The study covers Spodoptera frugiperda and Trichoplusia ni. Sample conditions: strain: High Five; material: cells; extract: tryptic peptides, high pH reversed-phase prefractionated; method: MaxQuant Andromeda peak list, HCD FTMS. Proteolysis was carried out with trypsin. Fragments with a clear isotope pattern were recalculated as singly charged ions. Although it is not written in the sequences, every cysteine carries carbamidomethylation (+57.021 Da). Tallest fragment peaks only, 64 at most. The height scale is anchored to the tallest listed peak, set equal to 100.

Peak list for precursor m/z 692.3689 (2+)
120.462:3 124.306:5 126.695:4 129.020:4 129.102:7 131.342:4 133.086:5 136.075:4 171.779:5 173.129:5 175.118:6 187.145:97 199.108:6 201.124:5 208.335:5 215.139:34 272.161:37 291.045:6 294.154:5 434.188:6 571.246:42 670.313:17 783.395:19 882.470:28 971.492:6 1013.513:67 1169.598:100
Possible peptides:
* TIGVMVLVHGDDK, high
Modifications: none | Formula: C60H102N16O19S | Theoretical neutral mass: 1382.7228 Da | Error: +0.3 ppm | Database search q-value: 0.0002 | Order taken from the database: T1-I2, G10-K13
Ion assignments:
y1-H2O	129.102
a2	187.145
b2	215.139
b3	272.161
VHG internal	294.154
y4	434.188
y5	571.246
y6	670.313
y7	783.395
y8	882.470
y9	1013.513
y11	1169.598